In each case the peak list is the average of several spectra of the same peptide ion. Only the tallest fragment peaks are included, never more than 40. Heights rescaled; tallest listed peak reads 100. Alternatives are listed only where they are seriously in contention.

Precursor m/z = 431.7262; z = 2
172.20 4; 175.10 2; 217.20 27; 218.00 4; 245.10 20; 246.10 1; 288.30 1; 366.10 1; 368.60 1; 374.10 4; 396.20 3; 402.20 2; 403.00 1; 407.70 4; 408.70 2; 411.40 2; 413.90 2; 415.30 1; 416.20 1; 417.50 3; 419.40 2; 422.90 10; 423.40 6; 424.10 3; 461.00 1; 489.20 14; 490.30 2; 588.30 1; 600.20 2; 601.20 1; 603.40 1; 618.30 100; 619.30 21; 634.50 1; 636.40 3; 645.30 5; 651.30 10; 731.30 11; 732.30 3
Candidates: {"MIESNLR": 0.99}
PTMs: none; Explained intensity: 76%; Bonds covered: 5 of 6; From protein: RNA polymerase sigma factor RpoS (rpoS, P13445); Order not fixed by the main ion series: N5-L6
Peak labels: y1 at 175.10 | a2 at 217.20 | b2 at 245.10 | b3 at 374.10 | y3 at 402.20 | prec-H2O 2+ at 422.90 | y4 at 489.20 | y4 iso1 at 490.30 | y5 at 618.30 | y5 iso1 at 619.30 | y6 at 731.30 | y6 iso1 at 732.30

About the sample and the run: Organism(s): Escherichia coli. The fragments were produced by CID. Fragment masses are of low resolution, good to about 0.5 m/z.